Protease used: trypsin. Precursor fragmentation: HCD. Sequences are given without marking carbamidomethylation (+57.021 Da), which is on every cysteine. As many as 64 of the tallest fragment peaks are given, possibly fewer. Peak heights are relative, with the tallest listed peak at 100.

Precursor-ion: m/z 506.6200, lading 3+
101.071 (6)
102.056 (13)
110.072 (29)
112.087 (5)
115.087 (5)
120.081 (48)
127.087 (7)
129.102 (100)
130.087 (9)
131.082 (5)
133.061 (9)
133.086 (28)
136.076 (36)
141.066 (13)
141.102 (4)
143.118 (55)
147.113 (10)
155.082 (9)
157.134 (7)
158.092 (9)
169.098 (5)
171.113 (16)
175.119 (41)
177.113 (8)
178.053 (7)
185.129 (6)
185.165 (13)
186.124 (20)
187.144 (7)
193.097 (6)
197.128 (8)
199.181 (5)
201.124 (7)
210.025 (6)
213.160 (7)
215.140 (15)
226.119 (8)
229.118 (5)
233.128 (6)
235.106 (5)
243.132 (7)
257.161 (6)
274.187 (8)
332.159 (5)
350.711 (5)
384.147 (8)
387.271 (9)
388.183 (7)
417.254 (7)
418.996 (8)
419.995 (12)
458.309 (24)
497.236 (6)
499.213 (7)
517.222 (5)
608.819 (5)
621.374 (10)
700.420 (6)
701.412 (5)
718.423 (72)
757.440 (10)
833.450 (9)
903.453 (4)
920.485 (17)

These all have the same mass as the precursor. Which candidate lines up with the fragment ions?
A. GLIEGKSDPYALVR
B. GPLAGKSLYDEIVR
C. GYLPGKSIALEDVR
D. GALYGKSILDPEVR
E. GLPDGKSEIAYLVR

Candidate A, GLIEGKSDPYALVR.

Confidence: fairly high, 90%
Identified fragments: 175.12 -> y1; 274.19 -> y2; 387.27 -> y3; 458.31 -> y4; 621.37 -> y5; 718.42 -> y6; 833.45 -> y7; 920.49 -> y8; 171.11 -> b2; 158.09 -> y1-NH3; 257.16 -> y2-NH3; 903.45 -> y8-NH3; 608.82 -> y11-H2O²⁺; 143.12 -> a2; 332.16 -> int(PYA); 388.18 -> int(GKSD); 102.06 -> Imm-E; 112.09 -> Imm-R-NH3; 136.08 -> Imm-Y